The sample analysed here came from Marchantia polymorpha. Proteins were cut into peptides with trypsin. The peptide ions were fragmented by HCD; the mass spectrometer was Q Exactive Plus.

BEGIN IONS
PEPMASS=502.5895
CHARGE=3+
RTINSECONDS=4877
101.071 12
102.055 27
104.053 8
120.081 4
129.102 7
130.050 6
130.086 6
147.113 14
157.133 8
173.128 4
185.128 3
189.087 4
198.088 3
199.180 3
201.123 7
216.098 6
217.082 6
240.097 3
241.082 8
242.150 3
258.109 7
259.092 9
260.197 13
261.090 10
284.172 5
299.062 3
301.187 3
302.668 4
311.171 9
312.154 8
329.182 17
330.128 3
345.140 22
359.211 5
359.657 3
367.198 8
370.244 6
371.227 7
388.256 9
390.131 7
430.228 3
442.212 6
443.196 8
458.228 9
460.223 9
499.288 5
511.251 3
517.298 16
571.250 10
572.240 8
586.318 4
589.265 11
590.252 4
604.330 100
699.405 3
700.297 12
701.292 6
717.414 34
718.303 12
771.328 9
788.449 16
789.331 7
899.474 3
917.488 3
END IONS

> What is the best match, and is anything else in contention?
QSLMEEALSEQIK (prob. 99%)

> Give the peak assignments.
101.071: a1
102.055: immonium E
104.053: immonium M
129.102: y1-H2O
130.086: y1-NH3
147.113: y1
157.133: int(AL-CO)
173.128: int(SL-CO)
185.128: int(AL)
189.087: int(SE-CO)
198.088: b2-H2O
201.123: int(SL)
216.098: b2
217.082: int(SE)
240.097: int(EQ-H2O)
241.082: int(EE-H2O)
242.150: int(QI)
258.109: int(EQ)
259.092: int(EE)
260.197: y2
261.090: int(ME)
301.187: a3
302.668: y5++
311.171: b3-H2O
312.154: b3-NH3
329.182: b3
330.128: int(EEA)
345.140: int(SEQ)
359.211: y6++
370.244: y3-H2O
371.227: y3-NH3
388.256: y3
390.131: int(MEE)
442.212: b4-H2O
443.196: b4-NH3
460.223: b4
499.288: y4-H2O
517.298: y4
571.250: b5-H2O
572.240: b5-NH3
586.318: y5-H2O
589.265: b5
604.330: y5
699.405: y6-H2O
700.297: b6-H2O
717.414: y6
718.303: b6
771.328: b7-H2O
788.449: y7
917.488: y8